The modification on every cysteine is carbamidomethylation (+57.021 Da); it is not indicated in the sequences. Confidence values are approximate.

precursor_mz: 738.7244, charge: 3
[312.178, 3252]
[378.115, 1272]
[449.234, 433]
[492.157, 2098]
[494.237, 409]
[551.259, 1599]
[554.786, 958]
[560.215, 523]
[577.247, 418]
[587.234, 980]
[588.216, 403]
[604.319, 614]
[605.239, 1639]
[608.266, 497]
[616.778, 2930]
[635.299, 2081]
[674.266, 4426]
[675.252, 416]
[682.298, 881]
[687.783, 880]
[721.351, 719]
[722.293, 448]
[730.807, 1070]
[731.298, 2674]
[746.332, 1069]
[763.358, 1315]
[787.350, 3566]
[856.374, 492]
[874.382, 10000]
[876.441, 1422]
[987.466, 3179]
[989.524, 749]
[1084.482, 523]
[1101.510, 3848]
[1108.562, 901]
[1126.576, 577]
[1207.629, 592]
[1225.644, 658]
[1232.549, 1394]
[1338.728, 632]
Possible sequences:
#1 LVETVSHSTATVLIQGESGTGK	90%
Molecular formula: C94H160N26O35; Share of listed intensity explained: 19%; Bond coverage: 6 of 21; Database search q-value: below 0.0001; Residues whose order the peaks leave open: L1-T11, G16-E17, S18-K22
Ion assignments: 635.299 = y7; 876.441 = y9; 763.358 = y8; 746.332 = y8-NH3; 554.786 = b11-H2O^2; 1108.562 = b11-H2O; 989.524 = y10; 1225.644 = b12; 1338.728 = b13; 604.319 = b12-H2O^2; 1207.629 = b12-H2O; 1126.576 = b11; 449.234 = y5

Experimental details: Species of origin: Myxococcus xanthus. Conditions of this sample: material: cells; treatment: biotin 100 µM and cephalexin 35 µg/ml; time: 4 h; medium: 1% CTT liquid medium; extract: streptavidin enrichment of biotinylated proteins, on-bead tryptic digest. For digestion, trypsin was used. Peptides were fragmented with HCD and the spectra were recorded on Orbitrap Exploris 480.